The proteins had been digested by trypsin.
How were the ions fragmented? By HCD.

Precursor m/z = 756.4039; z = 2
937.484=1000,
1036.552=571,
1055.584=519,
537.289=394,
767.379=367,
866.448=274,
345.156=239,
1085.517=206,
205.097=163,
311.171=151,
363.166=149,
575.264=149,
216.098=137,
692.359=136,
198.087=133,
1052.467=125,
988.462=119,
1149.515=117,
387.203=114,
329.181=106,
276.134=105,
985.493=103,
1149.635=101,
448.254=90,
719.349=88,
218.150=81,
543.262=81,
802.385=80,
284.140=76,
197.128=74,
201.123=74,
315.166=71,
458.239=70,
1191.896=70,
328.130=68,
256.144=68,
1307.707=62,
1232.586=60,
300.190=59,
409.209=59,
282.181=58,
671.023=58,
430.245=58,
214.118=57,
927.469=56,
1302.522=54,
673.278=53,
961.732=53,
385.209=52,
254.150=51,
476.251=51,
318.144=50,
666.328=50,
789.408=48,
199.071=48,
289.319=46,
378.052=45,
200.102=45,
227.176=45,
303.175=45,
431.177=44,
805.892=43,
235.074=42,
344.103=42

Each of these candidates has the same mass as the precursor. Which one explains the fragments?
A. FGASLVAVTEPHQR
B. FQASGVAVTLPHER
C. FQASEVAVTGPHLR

Final answer: A, FGASLVAVTEPHQR. Matched b and y ions: 13 for A, 1 for B and 1 for C.

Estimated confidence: confident, 99%
Fragment matches: y8 = 937.484, y9 = 1036.552, y4 = 537.289, y6 = 767.379, y7 = 866.448, b4-H2O = 345.156, b2 = 205.097, b4 = 363.166, internal GAS = 216.098, internal GAS-H2O = 198.087, internal GASL = 329.181, b3 = 276.134, y10 = 1149.635, a5 = 448.254, internal SL = 201.123, b5-H2O = 458.239, y12 = 1307.707, internal SLV = 300.190, internal SLV-H2O = 282.181, b5 = 476.251, y5 = 666.328, y2 = 303.175